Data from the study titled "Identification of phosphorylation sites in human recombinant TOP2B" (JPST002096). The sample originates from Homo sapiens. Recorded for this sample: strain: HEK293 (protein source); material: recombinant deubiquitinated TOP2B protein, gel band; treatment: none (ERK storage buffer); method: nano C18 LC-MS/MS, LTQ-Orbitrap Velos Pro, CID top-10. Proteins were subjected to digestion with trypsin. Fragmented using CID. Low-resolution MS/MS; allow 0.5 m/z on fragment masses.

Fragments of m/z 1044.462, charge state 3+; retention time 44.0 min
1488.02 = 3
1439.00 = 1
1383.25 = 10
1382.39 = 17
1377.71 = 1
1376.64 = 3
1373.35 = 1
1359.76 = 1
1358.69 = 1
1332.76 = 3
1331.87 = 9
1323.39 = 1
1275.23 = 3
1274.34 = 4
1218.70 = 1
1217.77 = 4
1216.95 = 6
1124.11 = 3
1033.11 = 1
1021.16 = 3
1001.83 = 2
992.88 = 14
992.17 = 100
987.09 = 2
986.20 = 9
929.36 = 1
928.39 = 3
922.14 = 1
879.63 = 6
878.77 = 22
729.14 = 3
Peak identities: none made
Putative peptide: not identified
Observed mass: 3130.364 Da